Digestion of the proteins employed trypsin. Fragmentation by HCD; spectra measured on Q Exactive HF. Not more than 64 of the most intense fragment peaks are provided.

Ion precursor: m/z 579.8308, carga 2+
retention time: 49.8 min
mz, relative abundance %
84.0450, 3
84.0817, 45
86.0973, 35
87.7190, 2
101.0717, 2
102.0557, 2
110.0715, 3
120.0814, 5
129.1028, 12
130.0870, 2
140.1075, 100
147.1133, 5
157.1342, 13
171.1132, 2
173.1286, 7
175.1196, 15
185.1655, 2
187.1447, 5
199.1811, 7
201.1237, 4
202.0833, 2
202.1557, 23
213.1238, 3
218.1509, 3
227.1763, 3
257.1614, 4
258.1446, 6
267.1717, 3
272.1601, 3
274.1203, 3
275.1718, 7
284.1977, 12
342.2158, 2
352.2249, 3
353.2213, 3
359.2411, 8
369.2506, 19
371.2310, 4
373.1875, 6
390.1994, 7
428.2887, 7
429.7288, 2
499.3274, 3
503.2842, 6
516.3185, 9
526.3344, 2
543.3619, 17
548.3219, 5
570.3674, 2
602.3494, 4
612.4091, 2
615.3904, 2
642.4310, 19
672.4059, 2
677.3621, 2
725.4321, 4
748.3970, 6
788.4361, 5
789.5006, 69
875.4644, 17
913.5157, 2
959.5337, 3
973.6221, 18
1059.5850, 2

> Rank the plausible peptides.
VK(prop)SWVIDQK (probable)

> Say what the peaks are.
imm. Q-NH3	84.0450
imm. K-NH3	84.0817
imm. L/I	86.0973
imm. Q	101.0717
y1-H2O	129.1028
y1-NH3	130.0870
y1	147.1133
y2-H2O	257.1614
y2-NH3	258.1446
b2-NH3	267.1717
y2	275.1718
b2	284.1977
b3-H2O	353.2213
b3	371.2310
y3	390.1994
y4	503.2842
y5	602.3494
y6	788.4361
y7	875.4644
y8	1059.5850

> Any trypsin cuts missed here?
Count: 0.

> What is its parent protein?
Obg-like ATPase 1 (OLA1, Q9NTK5), residues 189 to 197.